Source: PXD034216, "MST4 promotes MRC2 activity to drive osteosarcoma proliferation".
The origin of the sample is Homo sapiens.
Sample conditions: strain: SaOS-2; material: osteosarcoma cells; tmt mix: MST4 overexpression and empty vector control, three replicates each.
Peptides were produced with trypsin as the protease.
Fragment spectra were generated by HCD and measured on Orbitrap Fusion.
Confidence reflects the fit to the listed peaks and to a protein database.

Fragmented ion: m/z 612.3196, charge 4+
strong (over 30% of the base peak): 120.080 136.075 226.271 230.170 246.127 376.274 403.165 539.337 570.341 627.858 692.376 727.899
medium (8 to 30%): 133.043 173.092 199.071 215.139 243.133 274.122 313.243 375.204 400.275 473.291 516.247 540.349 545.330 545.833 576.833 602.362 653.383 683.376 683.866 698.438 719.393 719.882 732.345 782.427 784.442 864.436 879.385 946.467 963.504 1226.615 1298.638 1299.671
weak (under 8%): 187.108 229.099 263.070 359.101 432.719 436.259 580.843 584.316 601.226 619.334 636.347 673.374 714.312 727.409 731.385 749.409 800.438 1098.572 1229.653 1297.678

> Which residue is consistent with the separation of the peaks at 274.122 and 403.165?
Spacing 129.043 -> glutamate (E), residue mass 129.043.

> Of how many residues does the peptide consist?
Its length is 16 residues.

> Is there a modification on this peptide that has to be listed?
Yes. What should be reported: carbamidomethylation on C1, a TMT 6/10/11-plex tag on K12 and a TMT 6/10/11-plex tag on K16.

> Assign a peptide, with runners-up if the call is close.
1) C(cam)LELFSELAEDK(tmt)ENYK(tmt) (prob. 0.99)

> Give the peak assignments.
230.170 cleaved tag | 136.075 Y immonium | 120.080 F immonium | 727.899 y8(2+) | 692.376 y7(2+) | 376.274 y1 | 403.165 b3 | 246.127 a2 | 627.858 y6(2+) | 570.341 y5(2+) | 539.337 y2 | 274.122 b2 | 653.383 y3 | 784.442 y9(2+) | 683.866 y7-NH3(2+) | 516.247 b4 | 683.376 y7-H2O(2+) | 243.133 int. LE | 719.393 y8-NH3(2+) | 133.043 a1 | 215.139 int. LE-CO | 782.427 y4 | 879.385 b7 | 473.291 int. DK(tmt) | 732.345 b6-H2O | 619.334 y6-NH3(2+) | 636.347 y3-NH3 | 673.374 int. AEDK(tmt)

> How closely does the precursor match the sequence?
By calculation the m/z is 612.3199, which means an error of -0.4 ppm.

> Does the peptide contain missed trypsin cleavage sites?
1 missed, following K12.

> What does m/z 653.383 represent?
Peak at m/z 653.383, assigned y3: the last 3 residues (NYK), charge 1+.

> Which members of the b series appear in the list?
b2, b3, b4 and b7.